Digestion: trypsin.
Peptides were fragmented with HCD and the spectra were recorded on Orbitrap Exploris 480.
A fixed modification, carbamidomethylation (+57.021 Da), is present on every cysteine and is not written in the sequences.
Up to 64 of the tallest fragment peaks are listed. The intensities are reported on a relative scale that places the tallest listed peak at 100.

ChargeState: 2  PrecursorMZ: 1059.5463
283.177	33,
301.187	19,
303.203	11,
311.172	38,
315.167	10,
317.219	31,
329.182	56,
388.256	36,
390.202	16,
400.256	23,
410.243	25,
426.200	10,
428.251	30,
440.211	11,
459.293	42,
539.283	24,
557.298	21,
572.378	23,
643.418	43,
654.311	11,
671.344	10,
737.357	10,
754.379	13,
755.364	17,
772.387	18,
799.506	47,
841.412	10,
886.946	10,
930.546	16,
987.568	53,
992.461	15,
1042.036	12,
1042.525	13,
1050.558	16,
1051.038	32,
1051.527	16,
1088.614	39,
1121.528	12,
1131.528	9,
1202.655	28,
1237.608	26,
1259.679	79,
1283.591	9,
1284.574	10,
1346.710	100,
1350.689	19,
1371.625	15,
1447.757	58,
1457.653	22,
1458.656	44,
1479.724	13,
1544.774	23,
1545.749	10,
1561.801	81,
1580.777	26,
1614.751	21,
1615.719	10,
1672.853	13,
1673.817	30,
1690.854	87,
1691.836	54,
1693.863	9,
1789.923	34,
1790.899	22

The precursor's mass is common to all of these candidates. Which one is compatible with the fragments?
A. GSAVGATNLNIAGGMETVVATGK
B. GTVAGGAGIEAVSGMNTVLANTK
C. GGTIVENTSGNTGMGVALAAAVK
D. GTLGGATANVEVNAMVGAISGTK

Final answer: C, GGTIVENTSGNTGMGVALAAAVK. Matched b and y ions stand at 1 for A, 2 for B, 21 for C and 2 for D.

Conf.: 99%
Peak identities:
mz,ion
301.187,a4
311.172,b4-H2O
317.219,y3
329.182,b4
388.256,y4
400.256,a5
410.243,b5-H2O
428.251,b5
459.293,y5
539.283,b6-H2O
557.298,b6
572.378,y6
643.418,y7
654.311,b7-NH3
754.379,b8-H2O
755.364,b8-NH3
772.387,b8
799.506,y9
841.412,b9-H2O
886.946,y19-NH3 2+
930.546,y10
987.568,y11
1051.038,precursor-NH3 2+
1088.614,y12
1131.528,b12
1202.655,y13
1259.679,y14
1346.710,y15
1447.757,y16
1458.656,b16-NH3
1544.774,y17-NH3
1561.801,y17
1673.817,y18-NH3
1690.854,y18
1789.923,y19